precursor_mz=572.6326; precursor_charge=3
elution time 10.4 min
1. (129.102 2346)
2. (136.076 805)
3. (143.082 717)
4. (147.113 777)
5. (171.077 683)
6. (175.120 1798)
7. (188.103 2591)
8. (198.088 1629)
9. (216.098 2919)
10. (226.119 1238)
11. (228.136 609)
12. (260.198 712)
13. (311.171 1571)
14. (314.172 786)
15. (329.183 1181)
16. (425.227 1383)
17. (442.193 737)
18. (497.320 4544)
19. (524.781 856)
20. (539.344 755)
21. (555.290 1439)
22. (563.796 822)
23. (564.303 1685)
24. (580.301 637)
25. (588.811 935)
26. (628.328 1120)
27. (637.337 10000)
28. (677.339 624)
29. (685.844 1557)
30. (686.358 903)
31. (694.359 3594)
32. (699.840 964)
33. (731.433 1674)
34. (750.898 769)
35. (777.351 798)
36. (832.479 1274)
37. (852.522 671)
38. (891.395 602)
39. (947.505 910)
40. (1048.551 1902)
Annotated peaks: [(175.120, "y1"), (497.320, "y4"), (731.433, "y6"), (832.479, "y7"), (947.505, "y8"), (1048.551, "y9"), (524.781, "y9++"), (588.811, "y10++"), (637.337, "y11++"), (694.359, "y12++"), (750.898, "y13++"), (216.098, "b2"), (329.183, "b3"), (580.301, "y10-NH3++"), (628.328, "y11-H2O++"), (685.844, "y12-NH3++"), (198.088, "b2-H2O"), (311.171, "b3-H2O"), (188.103, "a2"), (226.119, "PQ internal"), (228.136, "IN internal"), (442.193, "PQTD internal")]
Matches:
#1 NTINPQTDTPHPPKR (firm)
Precursor error: +0.5 ppm | Backbone bonds with an ion: 10 of 14 | Protein match: Ribosome maturation protein SDO1 (MMP0250, Q6M0M0) | Protein positions: 110-124 | Protein's organism: Methanococcus maripaludis | Residues the ladder does not order: N1-T2, P10-H11, P12-K14

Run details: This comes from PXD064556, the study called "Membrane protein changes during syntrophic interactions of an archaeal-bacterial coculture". The study's record names Nitratidesulfovibrio vulgaris str. Hildenborough and Methanococcus maripaludis S2. Recorded for this sample: treatment: monoculture; material: whole cells; medium: CCMA medium, anaerobic, 37 °C; time: stationary phase. The peptides come from proteins digested with trypsin. The peptide ions were fragmented by HCD; the mass spectrometer was Orbitrap Exploris 480.